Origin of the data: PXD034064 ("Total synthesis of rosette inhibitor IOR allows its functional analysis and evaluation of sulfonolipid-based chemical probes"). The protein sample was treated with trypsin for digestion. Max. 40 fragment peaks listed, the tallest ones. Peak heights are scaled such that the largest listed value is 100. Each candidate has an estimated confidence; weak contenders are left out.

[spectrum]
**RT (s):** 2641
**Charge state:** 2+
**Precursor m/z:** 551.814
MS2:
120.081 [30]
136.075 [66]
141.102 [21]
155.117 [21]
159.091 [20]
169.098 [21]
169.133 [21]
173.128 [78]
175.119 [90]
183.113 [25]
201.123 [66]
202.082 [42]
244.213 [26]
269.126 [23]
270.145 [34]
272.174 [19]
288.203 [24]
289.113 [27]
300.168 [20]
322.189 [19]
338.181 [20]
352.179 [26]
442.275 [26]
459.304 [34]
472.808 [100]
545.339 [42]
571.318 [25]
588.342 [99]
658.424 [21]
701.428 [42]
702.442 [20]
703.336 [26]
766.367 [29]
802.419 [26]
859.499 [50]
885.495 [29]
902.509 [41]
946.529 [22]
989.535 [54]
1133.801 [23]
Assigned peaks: y(1) +R 175.119, y(2) +L 288.203, y(3) +K(carb) 459.304, y(4) +E 588.342, y(5) +I 701.428, y(7) +SN 902.509, y(8) +S 989.535, b(2) +LS 201.123, y(3)-NH3 442.275, y(4)-NH3 571.318, b(2)-H2O 183.113, b(3)-H2O 270.145, a(2) 173.128, internal SN 202.082, internal SSN 289.113
Candidate: LSSNIEK(carb)LR (0.90)
Calculated mass: 1101.6142 Da; Share of listed intensity explained: 49%; Species: Salpingoeca rosetta; Neutral mass: 1101.613 Da; Stretches of unproven order: S3-N4